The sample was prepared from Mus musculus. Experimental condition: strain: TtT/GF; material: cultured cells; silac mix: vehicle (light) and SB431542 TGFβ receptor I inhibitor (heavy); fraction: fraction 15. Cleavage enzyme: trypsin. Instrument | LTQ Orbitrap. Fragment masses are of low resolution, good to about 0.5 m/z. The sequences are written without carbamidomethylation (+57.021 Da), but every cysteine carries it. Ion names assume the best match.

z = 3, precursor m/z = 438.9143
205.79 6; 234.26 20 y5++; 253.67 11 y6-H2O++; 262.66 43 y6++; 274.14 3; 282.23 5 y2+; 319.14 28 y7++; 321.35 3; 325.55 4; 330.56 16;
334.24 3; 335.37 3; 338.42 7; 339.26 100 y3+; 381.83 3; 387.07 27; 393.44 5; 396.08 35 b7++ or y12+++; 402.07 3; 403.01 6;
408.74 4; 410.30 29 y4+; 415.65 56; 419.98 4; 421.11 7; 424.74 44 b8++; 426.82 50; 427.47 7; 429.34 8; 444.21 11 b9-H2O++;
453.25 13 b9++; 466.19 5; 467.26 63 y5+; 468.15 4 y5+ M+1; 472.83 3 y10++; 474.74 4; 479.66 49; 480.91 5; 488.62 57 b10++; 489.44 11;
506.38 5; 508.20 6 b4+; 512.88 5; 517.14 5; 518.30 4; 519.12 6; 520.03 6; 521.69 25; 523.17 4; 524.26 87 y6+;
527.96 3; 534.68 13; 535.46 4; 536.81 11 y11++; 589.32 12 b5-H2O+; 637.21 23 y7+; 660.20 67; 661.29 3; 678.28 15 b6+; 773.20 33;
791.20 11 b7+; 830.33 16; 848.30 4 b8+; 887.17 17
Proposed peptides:
- ELQHVALGGAGTR[Label:13C(6)] (firm)
Elemental formula: C49[13C]6H93N19O18
Calculated mass: 1313.7147 Da
Share of listed intensity explained: 55%
Backbone bonds with an ion: 9 of 12
Precursor neutral mass: 1313.721 Da
Order not shown by the fragments: E1-L2, V5-A6, T12-R13